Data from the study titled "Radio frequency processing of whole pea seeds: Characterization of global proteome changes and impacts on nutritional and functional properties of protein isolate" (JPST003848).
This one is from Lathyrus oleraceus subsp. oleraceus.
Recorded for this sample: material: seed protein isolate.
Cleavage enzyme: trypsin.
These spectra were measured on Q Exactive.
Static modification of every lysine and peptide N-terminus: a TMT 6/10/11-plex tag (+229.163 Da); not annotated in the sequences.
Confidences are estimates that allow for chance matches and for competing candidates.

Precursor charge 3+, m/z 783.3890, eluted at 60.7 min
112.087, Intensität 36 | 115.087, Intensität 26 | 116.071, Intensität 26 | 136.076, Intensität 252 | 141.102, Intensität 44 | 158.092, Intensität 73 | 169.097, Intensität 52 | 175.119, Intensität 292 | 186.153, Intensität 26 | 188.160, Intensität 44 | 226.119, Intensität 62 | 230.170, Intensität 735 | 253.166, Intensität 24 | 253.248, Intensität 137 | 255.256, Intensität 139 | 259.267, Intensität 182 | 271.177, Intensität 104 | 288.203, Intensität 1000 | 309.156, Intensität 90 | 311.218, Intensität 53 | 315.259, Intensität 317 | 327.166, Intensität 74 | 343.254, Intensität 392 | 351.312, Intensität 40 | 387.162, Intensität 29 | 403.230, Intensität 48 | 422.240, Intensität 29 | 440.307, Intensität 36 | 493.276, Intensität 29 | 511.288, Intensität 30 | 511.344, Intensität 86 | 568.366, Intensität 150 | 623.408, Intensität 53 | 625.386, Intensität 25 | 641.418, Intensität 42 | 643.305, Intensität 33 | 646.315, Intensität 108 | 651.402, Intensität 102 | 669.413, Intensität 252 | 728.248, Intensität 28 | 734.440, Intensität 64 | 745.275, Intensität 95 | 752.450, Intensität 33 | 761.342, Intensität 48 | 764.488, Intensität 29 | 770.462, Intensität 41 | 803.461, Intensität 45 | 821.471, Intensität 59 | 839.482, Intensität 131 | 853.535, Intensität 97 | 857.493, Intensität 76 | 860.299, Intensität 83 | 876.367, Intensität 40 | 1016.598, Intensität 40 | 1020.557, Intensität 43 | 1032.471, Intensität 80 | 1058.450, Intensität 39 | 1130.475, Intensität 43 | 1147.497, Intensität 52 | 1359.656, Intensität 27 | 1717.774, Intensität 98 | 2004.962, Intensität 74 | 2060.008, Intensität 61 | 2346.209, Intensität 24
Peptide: IPAGTTSYLVN(-17.03)QDDEEDLR [very low]; else IPAGTTSYLVNQ(-17.03)DDEEDLR [very low]; else LPAGTTSYLVNQ(-17.03)DDEEDLR [very low]
Observed mass: 2347.145 Da
Explained peaks under the best match: imm. R-NH3 (112.09), imm. Y (136.08), PA-CO internal (141.10), y1-NH3 (158.09), PA internal (169.10), y1 (175.12), PAG internal (226.12), intact tag (230.17), y2-NH3 (271.18), y2 (288.20), a1 (315.26), PAGT internal (327.17), b1 (343.25), y3 (403.23), b2 (440.31), b3 (511.34), b4 (568.37), a5 (641.42), y5-H2O (643.31), b5-H2O (651.40), b5 (669.41), b6-H2O (752.45), b6 (770.46), b7-H2O (839.48), b7 (857.49), b8 (1020.56)